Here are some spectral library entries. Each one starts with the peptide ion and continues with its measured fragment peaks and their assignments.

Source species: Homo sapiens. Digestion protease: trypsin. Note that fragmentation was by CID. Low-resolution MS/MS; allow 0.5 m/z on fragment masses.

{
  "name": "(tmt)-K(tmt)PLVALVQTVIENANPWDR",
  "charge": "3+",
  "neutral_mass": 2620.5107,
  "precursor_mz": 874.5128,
  "mass_to_charge": [376.29,541.05,555.25,570.68,573.23,574.20,590.47,633.51,654.22,655.05,675.19,687.06,688.00,696.01,696.76,704.91,705.59,732.09,742.22,743.16,745.51,746.58,759.05,760.13,761.37,778.85,785.30,793.05,811.59,817.23,825.67,830.36,831.60,836.70,838.84,840.37,848.34,853.97,855.02,856.91,858.21,859.17,860.42,863.09,865.79,927.55,933.01,967.89,968.59,988.21,988.98,989.69,1001.36,1002.36,1025.52,1074.08,1107.84,1114.41,1115.33,1116.22,1179.77,1180.68,1443.88,1633.75],
  "rel_int": [22,18,12,11,54,28,52,11,28,13,11,30,12,29,20,26,14,11,17,12,39,15,19,21,31,11,14,11,42,43,13,21,11,13,18,10,19,12,30,100,14,16,20,51,61,11,16,18,45,12,12,11,26,21,57,13,14,24,32,20,17,15,13,11],
  "ann": ["","b6^2+","y4-H2O","","y4","","b7^2+","","","","","y5","y5 iso1","b9-H2O^2+","","b9^2+","","","","","b10-H2O^2+","","","","","","","","","","","","","","","","","","","","","","","y15^2+","","","b13^2+","","b14^2+","","","","y8","","b15^2+","b16^2+","","y9","","","b7","b7 iso1","",""]
}
Certainty: 0.99